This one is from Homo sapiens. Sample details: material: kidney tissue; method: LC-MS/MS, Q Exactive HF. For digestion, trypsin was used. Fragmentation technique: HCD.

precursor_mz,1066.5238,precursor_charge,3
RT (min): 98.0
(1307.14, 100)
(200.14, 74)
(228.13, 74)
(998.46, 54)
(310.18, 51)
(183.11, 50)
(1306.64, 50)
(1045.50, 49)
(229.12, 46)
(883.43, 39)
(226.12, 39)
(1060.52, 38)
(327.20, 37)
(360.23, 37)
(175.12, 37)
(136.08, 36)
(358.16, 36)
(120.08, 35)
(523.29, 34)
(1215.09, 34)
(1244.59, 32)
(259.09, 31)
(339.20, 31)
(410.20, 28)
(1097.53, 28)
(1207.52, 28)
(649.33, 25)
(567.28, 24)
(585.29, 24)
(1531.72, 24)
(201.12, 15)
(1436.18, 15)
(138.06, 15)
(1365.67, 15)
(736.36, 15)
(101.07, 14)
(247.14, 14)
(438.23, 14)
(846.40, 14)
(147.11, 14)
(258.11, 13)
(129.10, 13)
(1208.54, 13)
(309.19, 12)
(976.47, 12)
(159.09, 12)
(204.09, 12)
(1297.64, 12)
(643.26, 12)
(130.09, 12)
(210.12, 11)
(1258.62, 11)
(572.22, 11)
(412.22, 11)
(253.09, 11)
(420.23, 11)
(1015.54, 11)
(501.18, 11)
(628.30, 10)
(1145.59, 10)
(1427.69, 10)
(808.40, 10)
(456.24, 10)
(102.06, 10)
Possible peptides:
* QVVEEPSPQLPADKFSAEFVDFTSQC(cam)LK as its M+1 isotope (90%)
Molecular formula: C143H218N34O47S
Calculated monoisotopic mass: 3195.5434 Da
Explained intensity: 72%
Protein: Dual specificity mitogen-activated protein kinase kinase 6 (MAP2K6, P52564)
Residues: 269-296
Species: Homo sapiens
Neutral mass: 3196.550 Da (M+1 peak)
Interpreted peaks: 101.07 (a1), 102.06 (Imm-E), 120.08 (Imm-F), 129.10 (y1-H2O), 130.09 (y1-NH3), 147.11 (y1), 200.14 (a2), 201.12 (internal-VE-CO), 210.12 (b2-H2O), 226.12 (internal-PQ), 228.13 (b2), 229.12 (internal-VE), 247.14 (internal-FV), 259.09 (internal-EE), 309.19 (b3-H2O), 310.18 (b3-NH3), 327.20 (b3), 339.20 (internal-PQL), 358.16 (internal-VEE), 410.20 (internal-PSPQ), 412.22 (internal-PADK), 420.23 (y3), 438.23 (b4-H2O), 456.24 (b4), 523.29 (internal-PSPQL), 567.28 (b5-H2O), 585.29 (b5), 736.36 (y6), 883.43 (y7), 976.47 (b9-H2O), 998.46 (y8), 1045.50 (y18++), 1060.52 (parent-NH3+++), 1097.53 (y9), 1244.59 (y10), 1297.64 (y23-H2O++), 1306.64 (y23++), 1307.14 (y23++ iso1), 1531.72 (y13)